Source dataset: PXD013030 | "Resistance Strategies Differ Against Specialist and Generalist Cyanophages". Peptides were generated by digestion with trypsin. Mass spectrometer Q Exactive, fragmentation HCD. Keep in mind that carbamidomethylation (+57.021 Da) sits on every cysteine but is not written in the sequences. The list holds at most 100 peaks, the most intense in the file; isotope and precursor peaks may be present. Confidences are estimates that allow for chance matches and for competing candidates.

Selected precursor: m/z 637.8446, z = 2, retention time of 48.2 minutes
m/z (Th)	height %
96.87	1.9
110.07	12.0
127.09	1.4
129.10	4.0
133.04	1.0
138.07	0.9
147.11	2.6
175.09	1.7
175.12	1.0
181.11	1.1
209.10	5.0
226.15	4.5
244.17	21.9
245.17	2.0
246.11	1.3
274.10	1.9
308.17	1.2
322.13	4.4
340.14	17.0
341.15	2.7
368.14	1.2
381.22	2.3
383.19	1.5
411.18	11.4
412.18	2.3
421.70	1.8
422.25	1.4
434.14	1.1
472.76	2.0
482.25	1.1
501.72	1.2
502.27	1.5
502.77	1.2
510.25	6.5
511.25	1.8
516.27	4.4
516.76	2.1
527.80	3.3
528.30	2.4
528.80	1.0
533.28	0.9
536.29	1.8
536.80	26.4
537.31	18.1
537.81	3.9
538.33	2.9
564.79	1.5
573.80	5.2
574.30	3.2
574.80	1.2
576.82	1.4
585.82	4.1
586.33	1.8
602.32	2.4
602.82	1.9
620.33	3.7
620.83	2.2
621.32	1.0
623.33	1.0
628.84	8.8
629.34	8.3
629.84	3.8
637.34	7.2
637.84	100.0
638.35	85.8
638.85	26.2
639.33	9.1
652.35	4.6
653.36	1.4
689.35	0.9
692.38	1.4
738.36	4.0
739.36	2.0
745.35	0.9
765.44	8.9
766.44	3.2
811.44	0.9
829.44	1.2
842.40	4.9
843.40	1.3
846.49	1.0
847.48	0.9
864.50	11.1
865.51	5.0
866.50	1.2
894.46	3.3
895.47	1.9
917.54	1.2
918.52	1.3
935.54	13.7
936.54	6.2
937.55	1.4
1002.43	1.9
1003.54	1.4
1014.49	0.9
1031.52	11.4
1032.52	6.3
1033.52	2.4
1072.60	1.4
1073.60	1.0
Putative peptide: AMHAVIDRHPK
ID confidence: 99%
Mods: none; Calculated monoisotopic mass: 1273.6714 Da; Precursor mass error: +2.6 ppm; Explained intensity: 82%; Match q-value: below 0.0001; Observed mass: 1273.675 Da; Order not shown by the fragments: none
Peaks accounted for: 147.11 y1 | 244.17 y2 | 381.22 y3 | 652.35 y5 | 765.44 y6 | 864.50 y7 | 935.54 y8 | 1072.60 y9 | 536.80 y9²⁺ | 602.32 y10²⁺ | 340.14 b3 | 411.18 b4 | 510.25 b5 | 623.33 b6 | 738.36 b7 | 894.46 b8 | 1031.52 b9 | 516.27 b9²⁺ | 564.79 b10²⁺ | 129.10 y1-H2O | 226.15 y2-H2O | 846.49 y7-H2O | 917.54 y8-H2O | 918.52 y8-NH3 | 527.80 y9-H2O²⁺ | 322.13 b3-H2O | 1014.49 b9-NH3 | 175.09 a2 | 383.19 a4 | 482.25 a5 | 628.84 precursor-H2O²⁺ | 637.84 precursor²⁺ | 181.11 internal-HA-CO | 209.10 internal-HA | 308.17 internal-HAV | 110.07 immonium H | 245.17 y2 M+1 | 341.15 b3 M+1 | 412.18 b4 M+1 | 511.25 b5 M+1 | 516.76 b9²⁺ M+1 | 528.30 y9-H2O²⁺ M+1 | 528.80 y9-H2O²⁺ M+2 | 602.82 y10²⁺ M+1 | 629.34 precursor-H2O²⁺ M+1 | 629.84 precursor-H2O²⁺ M+2 | 638.35 precursor²⁺ M+1 | 638.85 precursor²⁺ M+2 | 653.36 y5 M+1 | 739.36 b7 M+1 | 766.44 y6 M+1 | 865.51 y7 M+1 | 895.47 b8 M+1 | 936.54 y8 M+1 | 937.55 y8 M+2 | 1032.52 b9 M+1 | 1033.52 b9 M+2 | 1073.60 y9 M+1